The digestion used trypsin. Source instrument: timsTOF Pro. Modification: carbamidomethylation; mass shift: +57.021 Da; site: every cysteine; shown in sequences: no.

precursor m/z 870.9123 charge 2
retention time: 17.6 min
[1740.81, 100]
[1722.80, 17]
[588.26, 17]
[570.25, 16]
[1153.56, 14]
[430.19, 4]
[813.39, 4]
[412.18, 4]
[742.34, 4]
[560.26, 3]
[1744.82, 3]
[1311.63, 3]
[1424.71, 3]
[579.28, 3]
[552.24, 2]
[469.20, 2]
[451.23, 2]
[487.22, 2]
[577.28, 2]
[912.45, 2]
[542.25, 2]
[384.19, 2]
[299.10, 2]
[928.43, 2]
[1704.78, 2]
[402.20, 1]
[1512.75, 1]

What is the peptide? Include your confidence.
N(+0.98)GGSIGTPGSVAYQFER, probability 95%

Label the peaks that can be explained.
1740.81 [precursor]; 588.26 [b(7)]; 570.25 [b(7)-H2O]; 1153.56 [y(10)]; 430.19 [b(5)]; 813.39 [y(6)]; 412.18 [b(5)-H2O]; 560.26 [a(7)]; 1311.63 [y(12)]; 1424.71 [y(13)]; 579.28 [y(4)]; 469.20 [b(6)-H2O]; 451.23 [y(3)]; 487.22 [b(6)]; 577.28 [y(10)++]; 912.45 [y(7)]; 299.10 [b(4)-H2O]; 928.43 [b(11)]; 402.20 [a(5)]

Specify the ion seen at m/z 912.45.
m/z 912.45, ion y(7), the last 7 residues (VAYQFER), charge 1+.

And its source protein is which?
Probable transcriptional regulatory protein Amuc_0709 (Amuc_0709, B2UQ11), residues 120 to 136.

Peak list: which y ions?
y3, y4, y6, y7, y10, y12 and y13.

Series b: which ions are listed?
b5, b6, b7 and b11.